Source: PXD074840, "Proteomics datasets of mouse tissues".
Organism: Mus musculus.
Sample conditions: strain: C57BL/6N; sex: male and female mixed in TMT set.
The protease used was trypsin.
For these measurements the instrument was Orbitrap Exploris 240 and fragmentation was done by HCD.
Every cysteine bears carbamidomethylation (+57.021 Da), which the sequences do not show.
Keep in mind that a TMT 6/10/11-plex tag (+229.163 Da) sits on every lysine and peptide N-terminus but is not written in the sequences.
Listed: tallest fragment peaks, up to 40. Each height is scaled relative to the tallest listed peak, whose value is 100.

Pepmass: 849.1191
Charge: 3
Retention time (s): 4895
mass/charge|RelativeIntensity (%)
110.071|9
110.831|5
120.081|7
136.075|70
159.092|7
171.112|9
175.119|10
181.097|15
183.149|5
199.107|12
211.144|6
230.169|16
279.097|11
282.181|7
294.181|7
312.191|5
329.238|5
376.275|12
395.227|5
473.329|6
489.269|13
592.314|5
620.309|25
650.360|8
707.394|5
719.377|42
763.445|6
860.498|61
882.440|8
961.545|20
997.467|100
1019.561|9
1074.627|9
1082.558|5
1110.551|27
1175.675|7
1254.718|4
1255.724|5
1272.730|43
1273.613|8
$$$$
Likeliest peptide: VCMVYDLYPTLTPLAVAYAR
Posterior probability: 99%
Also possible: none in contention
Elemental formula: C115[13C]4H186N25[15N]O31S2; Error: +1.2 ppm; Cleavages seen: 15 of 19; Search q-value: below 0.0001; Source protein: Bifunctional purine biosynthesis protein ATIC (Atic, Q9CWJ9); Location: 286-305; Species: Mus musculus; Precursor neutral mass: 2544.335 Da; Order not shown by the fragments: A15-A19
Annotation:
136.075 → immonium Y
171.112 → int. AV
175.119 → y1
181.097 → int. PT-H2O
183.149 → int. PL-CO
199.107 → int. PT
211.144 → int. PL
230.169 → cleaved tag
279.097 → int. YD
282.181 → int. PLA
294.181 → int. PTL-H2O
312.191 → int. PTL
329.238 → b1
489.269 → b2
592.314 → a3
620.309 → b3
650.360 → y6
719.377 → b4
763.445 → y7
860.498 → y8
882.440 → b5
961.545 → y9
997.467 → b6
1074.627 → y10
1082.558 → a7
1110.551 → b7
1175.675 → y11
1254.718 → y12-H2O
1255.724 → y12-H2O isotope
1272.730 → y12
1273.613 → b8